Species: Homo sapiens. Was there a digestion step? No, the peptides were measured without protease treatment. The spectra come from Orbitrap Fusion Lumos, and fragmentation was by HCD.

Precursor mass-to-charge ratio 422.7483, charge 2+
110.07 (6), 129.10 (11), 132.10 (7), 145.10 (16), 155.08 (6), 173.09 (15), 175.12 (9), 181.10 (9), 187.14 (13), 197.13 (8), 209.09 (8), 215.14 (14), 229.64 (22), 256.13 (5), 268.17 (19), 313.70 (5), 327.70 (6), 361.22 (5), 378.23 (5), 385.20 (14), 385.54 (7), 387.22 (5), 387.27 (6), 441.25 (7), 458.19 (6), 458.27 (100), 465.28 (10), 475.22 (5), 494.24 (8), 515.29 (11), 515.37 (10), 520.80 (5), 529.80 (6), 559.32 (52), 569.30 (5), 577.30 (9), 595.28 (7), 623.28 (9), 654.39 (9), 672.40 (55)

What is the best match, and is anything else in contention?
ATLTPVSR (99%)

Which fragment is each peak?
a2	145.10
b2-18	155.08
b2	173.09
y1	175.12
internal TL-28	187.14
internal PV	197.13
internal TL	215.14
y4^2	229.64
b3-18	268.17
y6-18^2	327.70
y3	361.22
y7-18^2	378.23
b4	387.22
y4-17	441.25
y4	458.27
y5	559.32
y6-18	654.39
y6	672.40

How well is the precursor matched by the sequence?
The expected m/z is 422.7480, making the error +0.7 ppm.

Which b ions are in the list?
b2 and b4.